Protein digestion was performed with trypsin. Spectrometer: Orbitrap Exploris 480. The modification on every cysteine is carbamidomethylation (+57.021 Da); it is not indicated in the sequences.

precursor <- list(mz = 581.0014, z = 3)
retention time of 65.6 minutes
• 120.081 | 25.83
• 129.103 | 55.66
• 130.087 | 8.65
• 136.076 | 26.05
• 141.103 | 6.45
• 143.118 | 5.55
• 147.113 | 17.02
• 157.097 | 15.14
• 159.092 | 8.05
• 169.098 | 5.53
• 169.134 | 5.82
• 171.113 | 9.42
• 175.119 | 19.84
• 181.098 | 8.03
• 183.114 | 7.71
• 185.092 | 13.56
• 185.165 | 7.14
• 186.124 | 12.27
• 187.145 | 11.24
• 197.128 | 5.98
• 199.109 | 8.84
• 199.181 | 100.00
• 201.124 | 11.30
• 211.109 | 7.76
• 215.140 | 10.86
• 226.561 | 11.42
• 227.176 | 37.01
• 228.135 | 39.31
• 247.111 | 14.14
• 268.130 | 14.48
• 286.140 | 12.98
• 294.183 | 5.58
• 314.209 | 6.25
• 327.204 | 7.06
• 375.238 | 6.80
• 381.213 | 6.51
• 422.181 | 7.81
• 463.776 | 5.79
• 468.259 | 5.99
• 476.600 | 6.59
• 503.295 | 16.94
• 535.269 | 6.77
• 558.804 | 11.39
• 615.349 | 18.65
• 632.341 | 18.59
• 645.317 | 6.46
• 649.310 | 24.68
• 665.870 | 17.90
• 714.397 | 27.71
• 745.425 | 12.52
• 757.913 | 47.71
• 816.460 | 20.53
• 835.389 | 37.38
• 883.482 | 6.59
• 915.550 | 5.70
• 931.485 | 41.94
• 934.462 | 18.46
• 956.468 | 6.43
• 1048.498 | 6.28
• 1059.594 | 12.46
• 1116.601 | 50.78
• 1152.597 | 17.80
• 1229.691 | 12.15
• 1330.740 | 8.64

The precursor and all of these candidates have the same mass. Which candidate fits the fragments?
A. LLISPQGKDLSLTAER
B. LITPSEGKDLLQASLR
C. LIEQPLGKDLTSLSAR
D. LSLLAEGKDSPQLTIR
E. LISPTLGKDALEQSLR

Candidate E: LISPTLGKDALEQSLR.

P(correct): 99%
Ions assigned:
- int LG-CO, 143.118
- int SP-CO, 157.097
- int LG, 171.113
- y1+, 175.119
- int PT-H2O, 181.098
- int IS-H2O, 183.114
- int SP, 185.092
- int GK, 186.124
- int TL-CO, 187.145
- int TL-H2O, 197.128
- int PT, 199.109
- a2+, 199.181
- int IS, 201.124
- int TL, 215.140
- b2+, 227.176
- int SPT-H2O, 268.130
- int SPT, 286.140
- b3+, 314.209
- y3+, 375.238
- y13+++, 476.600
- y4+, 503.295
- y10++, 558.804
- y11++, 615.349
- y5+, 632.341
- y12++, 665.870
- y13++, 714.397
- y6+, 745.425
- y14++, 757.913
- y7+, 816.460
- y8+, 931.485
- y9+, 1059.594
- y10+, 1116.601
- y11+, 1229.691
- y12+, 1330.740